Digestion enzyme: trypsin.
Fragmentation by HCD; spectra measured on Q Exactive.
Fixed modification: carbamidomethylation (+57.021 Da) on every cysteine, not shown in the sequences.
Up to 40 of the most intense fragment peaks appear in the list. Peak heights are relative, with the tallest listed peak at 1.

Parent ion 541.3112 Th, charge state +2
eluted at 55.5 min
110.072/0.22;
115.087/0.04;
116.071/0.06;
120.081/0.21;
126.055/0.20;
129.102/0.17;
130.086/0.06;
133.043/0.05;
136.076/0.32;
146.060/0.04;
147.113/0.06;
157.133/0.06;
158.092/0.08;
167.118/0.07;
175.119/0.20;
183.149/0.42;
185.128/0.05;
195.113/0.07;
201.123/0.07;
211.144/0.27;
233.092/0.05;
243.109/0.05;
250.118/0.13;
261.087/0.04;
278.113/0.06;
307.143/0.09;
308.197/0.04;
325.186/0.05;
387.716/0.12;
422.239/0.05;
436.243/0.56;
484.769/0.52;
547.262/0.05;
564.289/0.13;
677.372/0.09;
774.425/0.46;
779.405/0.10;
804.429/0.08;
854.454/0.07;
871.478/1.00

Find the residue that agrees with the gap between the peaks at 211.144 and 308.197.
The residue mass of proline (P) is 97.053, which matches the gap of 97.053.

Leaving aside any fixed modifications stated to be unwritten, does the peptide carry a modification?
Negative.

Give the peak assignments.
y1 +R 175.119
y4 +NQF 564.289
y5 +I 677.372
y6 +P 774.425
y6^2 387.716
y7 +P 871.478
y7^2 436.243
y8^2 +P 484.769
b2 +IP 211.144
b3 +P 308.197
y1-NH3 158.092
y4-NH3 547.262
y7-NH3 854.454
a2 183.149
internal PP-CO 167.118
internal PP 195.113
internal NQ 243.109
internal PIN 325.186
internal PPIN 422.239
imm(F) 120.081

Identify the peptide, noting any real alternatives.
IPPPINQFR
Confidence: 0.99

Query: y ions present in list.
y1, y4, y5, y6, y7 and y8.

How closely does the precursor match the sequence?
With a calculated m/z of 541.3113, the error comes to -0.2 ppm.